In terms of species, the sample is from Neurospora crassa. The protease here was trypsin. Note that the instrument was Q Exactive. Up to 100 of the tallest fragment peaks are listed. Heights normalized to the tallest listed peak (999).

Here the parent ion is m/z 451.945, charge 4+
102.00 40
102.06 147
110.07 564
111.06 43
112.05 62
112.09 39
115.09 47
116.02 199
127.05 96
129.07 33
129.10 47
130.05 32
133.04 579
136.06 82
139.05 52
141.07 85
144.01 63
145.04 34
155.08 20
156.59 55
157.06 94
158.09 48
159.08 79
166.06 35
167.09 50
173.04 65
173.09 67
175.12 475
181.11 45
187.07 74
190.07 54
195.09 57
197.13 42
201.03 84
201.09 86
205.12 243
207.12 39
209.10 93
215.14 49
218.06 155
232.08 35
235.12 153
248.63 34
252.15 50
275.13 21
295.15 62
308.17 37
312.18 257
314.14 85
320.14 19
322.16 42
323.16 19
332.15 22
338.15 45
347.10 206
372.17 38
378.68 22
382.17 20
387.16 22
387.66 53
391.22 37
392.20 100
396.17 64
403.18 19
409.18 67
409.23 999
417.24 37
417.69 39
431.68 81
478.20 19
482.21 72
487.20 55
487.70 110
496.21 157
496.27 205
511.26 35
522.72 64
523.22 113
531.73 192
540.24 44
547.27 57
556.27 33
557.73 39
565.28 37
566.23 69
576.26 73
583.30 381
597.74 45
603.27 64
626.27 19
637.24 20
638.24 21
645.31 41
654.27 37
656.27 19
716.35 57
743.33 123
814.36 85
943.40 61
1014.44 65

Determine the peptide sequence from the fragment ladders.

The precursor has m/z 451.945 and charge 4+, which gives a neutral mass of 1803.751 Da.

The y series is read from the C-terminus and starts from water plus a proton (19.018):
y1 175.12: +156.10 = R
y2 312.18: +137.06 = H
y3 409.23: +97.05 = P
y4 496.27: +87.04 = S
y5 583.30: +87.03 = S
y6 743.33: +160.03 = C(+57.02)
y7 814.36: +71.03 = A
y8 943.40: +129.04 = E
y9 1014.44: +71.04 = A
MH+ exceeds the last y ion by 790.32, corresponding to a stretch of undetermined residues

b-ion series, N-terminus onward, starting at 1.007 (a proton):
b2 218.06: +217.05 = tentatively C(+57.02) + G, order unknown
b3 347.10: +129.04 = E
b? 654.27: +307.17 = a stretch of undetermined residues

Between the cleavages of b 654.27 and y 1014.44, by the precursor mass: 137.06 = H

Reading, N- to C-terminus: [217.05 Da]E[307.17 Da]HAEAC[+57.0215]SSPHR (unresolved stretches are given as masses).

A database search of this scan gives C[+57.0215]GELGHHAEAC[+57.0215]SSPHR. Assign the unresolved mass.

C[+57.0215]G accounts for the 217.05 gap (calc. 217.052).
LGH accounts for the 307.17 gap (calc. 307.164).
The whole peptide comes to 1803.753 Da, against 1803.751 measured.

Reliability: 99%
Assigned peaks:
102.06	immonium E
110.07	immonium H
112.09	immonium R-17
133.04	a1
156.59	y2^2
158.09	y1-17
159.08	internal GE-28
167.09	internal GH-28
173.09	internal AE-28
175.12	y1
181.11	internal HA-28
187.07	internal GE
190.07	a2
195.09	internal GH
201.09	internal AE
205.12	y3^2
207.12	internal PH-28
209.10	internal HA
218.06	b2
232.08	internal AC[+57.0215]
235.12	internal PH
248.63	y4^2
275.13	internal HH
295.15	y2-17
308.17	internal LGH
312.18	y2
320.14	internal HAE-18
332.15	internal GHH
338.15	internal HAE
347.10	b3
372.17	y6^2
387.16	b7-18^2
391.22	y3-18
392.20	y3-17
396.17	b7^2
403.18	internal GHHA
409.18	internal HAEA
409.23	y3
431.68	b8^2
487.20	b9-18^2
496.21	b9^2
496.27	y4
522.72	b10-18^2
531.73	b10^2
565.28	y5-18
576.26	y10^2
583.30	y5
654.27	b6
743.33	y6
814.36	y7
943.40	y8
1014.44	y9